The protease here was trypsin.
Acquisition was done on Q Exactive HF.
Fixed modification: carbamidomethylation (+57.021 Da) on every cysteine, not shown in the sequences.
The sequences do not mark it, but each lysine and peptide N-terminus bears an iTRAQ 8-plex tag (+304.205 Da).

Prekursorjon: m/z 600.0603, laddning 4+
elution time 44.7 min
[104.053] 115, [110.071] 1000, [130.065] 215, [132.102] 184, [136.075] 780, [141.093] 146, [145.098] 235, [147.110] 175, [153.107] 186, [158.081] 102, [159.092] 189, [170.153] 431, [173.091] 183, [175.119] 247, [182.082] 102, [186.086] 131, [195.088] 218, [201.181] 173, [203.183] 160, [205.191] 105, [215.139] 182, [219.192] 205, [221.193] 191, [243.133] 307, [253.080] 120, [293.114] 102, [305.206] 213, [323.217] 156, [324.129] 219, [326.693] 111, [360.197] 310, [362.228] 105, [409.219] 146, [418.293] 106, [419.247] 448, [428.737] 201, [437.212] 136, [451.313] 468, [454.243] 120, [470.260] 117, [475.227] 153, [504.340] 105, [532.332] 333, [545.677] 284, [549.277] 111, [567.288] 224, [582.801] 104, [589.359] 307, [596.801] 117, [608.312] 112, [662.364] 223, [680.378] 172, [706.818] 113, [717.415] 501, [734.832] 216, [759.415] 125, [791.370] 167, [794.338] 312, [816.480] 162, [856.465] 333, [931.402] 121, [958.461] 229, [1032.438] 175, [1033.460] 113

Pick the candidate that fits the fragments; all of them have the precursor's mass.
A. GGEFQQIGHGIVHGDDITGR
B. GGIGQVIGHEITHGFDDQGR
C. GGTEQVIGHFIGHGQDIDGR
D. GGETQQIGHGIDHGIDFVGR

GGIGQVIGHEITHGFDDQGR, listed as B.

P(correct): 99%
Fragment ions: [(175.119, "y1+"), (360.197, "y3+"), (475.227, "y4+"), (794.338, "y7+"), (931.402, "y8+"), (1032.438, "y9+"), (734.832, "y13++"), (791.370, "y14++"), (362.228, "b1+"), (419.247, "b2+"), (532.332, "b3+"), (589.359, "b4+"), (717.415, "b5+"), (816.480, "b6+"), (504.340, "a3+"), (324.129, "int GHE"), (409.219, "int ITHG"), (437.212, "int IGHE"), (110.071, "imm(H)")]